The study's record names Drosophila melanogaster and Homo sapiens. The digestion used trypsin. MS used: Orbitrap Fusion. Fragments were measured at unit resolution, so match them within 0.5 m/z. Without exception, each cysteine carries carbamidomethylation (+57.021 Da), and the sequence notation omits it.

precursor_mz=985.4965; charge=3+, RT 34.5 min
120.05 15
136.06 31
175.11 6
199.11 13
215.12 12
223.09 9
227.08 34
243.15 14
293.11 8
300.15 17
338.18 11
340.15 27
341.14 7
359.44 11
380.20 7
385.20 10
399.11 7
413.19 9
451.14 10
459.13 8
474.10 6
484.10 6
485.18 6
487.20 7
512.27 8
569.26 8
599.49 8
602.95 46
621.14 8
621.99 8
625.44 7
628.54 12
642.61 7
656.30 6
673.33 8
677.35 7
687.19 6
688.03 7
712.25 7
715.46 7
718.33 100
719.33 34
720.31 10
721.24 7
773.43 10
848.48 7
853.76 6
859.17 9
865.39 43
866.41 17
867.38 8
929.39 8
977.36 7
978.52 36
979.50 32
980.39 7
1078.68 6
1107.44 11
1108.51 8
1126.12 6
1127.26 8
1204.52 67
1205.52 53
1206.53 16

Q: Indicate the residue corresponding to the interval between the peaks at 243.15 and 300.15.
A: With a residue mass of 57.02, glycine (G) matches the gap of 57.00.

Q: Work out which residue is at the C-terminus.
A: The residue is arginine (R).

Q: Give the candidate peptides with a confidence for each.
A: LEGLVLTHCNFSSYEPELFPGLIYR (99%)

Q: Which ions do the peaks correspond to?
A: immonium F 120.05, immonium Y 136.06, y1 175.11, a2 215.12, b2 243.15, b3 300.15, y2 338.18, a4 385.20, b4 413.19, y3 451.14, b5 512.27, b10^2 569.26, y10^2 602.95, y5 621.14, b6 625.44, b12-H2O^2 677.35, y6 718.33, y6 M+1 719.33, y7 865.39, y7 M+1 866.41, y8 978.52, y9 1107.44, y9 M+1 1108.51, y10 1204.52, y10 M+1 1205.52